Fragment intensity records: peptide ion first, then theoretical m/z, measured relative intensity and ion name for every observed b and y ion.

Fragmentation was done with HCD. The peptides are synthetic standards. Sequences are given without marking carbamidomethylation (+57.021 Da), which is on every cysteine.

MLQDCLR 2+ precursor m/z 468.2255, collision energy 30
175.119: 0.080 y1
245.132: 0.120 b2
288.203: 0.040 y2
346.163: 0.030 y5++
373.190: 0.020 b3
402.705: 0.040 y6++
448.234: 0.170 y3
563.261: 0.340 y4
691.319: 1.000 y5
804.403: 0.290 y6

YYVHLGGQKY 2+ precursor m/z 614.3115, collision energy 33
182.081: 0.220 y1
310.176: 0.530 y2
327.134: 1.000 b2
401.714: 0.380 y7++
426.202: 0.070 b3
438.235: 0.040 y3
451.248: 0.220 y8++
495.256: 0.080 y4
523.775: 0.110 b9++
532.780: 0.250 y9++
552.278: 0.640 y5
563.261: 0.520 b4
665.362: 0.700 y6
676.345: 0.380 b5
733.367: 0.110 b6
790.388: 0.230 b7
802.421: 0.980 y7
901.489: 0.650 y8
918.447: 0.440 b8
1046.542: 0.070 b9
1064.552: 0.180 y9

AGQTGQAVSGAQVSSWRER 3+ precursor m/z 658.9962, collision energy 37
129.066: 0.170 b2
175.119: 0.150 y1
257.124: 0.290 b3
304.162: 0.040 y2
358.172: 0.130 b4
410.707: 0.010 y6++
415.194: 0.020 b5
460.241: 0.010 y7++
524.270: 0.020 y8++
559.789: 0.030 y9++
588.299: 0.200 y10++
631.815: 0.630 y11++
681.350: 0.560 y12++
716.868: 0.840 y13++
733.374: 0.020 y5
780.898: 0.270 y14++
800.390: 0.070 b9
809.408: 1.000 y15++
820.406: 0.070 y6
859.932: 0.880 y16++
919.474: 0.020 y7
952.472: 0.020 y18++
1175.592: 0.010 y10
1262.624: 0.080 y11

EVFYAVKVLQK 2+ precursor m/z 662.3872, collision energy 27
147.113: 0.370 y1
229.118: 0.420 b2
275.171: 0.150 y2
376.187: 0.260 b3
388.255: 0.070 y3
393.266: 0.050 y7++
474.797: 0.210 y8++
487.324: 0.170 y4
548.332: 1.000 y9++
597.866: 0.180 y10++
610.287: 0.190 b5
615.419: 0.250 y5
709.356: 0.130 b6
714.487: 0.350 y6
785.524: 0.520 y7
936.519: 0.130 b8
948.588: 0.540 y8
1049.603: 0.150 b9
1095.656: 0.410 y9
1177.662: 0.160 b10

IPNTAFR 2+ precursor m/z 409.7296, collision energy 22
211.144: 0.030 b2
353.188: 1.000 y6++
393.224: 0.020 y3
494.272: 0.050 y4
608.315: 0.150 y5
705.368: 0.210 y6

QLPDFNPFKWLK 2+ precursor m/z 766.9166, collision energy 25
147.113: 0.043 y1
242.150: 0.277 b2
260.197: 0.043 y2
446.276: 0.043 y3
540.305: 0.064 y8++
646.345: 1.000 y10++
693.864: 0.021 b11++
702.887: 0.043 y11++
818.492: 0.085 y6
932.535: 0.043 y7
1079.604: 0.064 y8
1291.683: 0.532 y10

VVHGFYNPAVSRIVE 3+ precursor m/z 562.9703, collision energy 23
148.060: 0.200 y1
247.129: 0.100 y2
336.203: 0.040 b3
351.711: 0.060 y6++
393.224: 0.010 b4
409.203: 0.250 b7++
435.756: 0.800 y8++
457.730: 0.720 b8++
492.777: 0.020 y9++
493.248: 0.390 b9++
516.314: 0.060 y4
540.293: 0.030 b5
542.782: 0.060 b10++
586.298: 0.010 b11++
603.346: 0.470 y5
664.349: 0.070 b12++
702.414: 1.000 y6
720.891: 0.210 b13++
770.425: 0.190 b14++
773.452: 0.120 y7
817.399: 0.640 b7
870.504: 0.130 y8
985.489: 0.070 b9

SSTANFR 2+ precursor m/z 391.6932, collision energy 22
175.071: 0.310 b2
175.119: 0.040 y1
254.137: 0.030 y4++
276.119: 0.020 b3
304.661: 0.210 y5++
322.187: 0.070 y2
348.177: 0.060 y6++
436.230: 0.370 y3
507.267: 0.610 y4
608.315: 1.000 y5
695.347: 0.100 y6

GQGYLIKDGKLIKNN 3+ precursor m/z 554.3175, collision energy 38
133.061: 0.339 y1
186.087: 1.000 b2
243.109: 0.571 b3
247.104: 0.482 y2
375.199: 0.679 y3
393.745: 0.214 y7++
488.283: 0.303 y4
515.306: 0.375 y9++
571.848: 0.196 y10++
601.367: 0.268 y5
628.390: 0.196 y11++
738.433: 0.339 y13++
786.483: 0.143 y7
901.510: 0.393 y8
1029.605: 0.375 y9
1142.689: 0.179 y10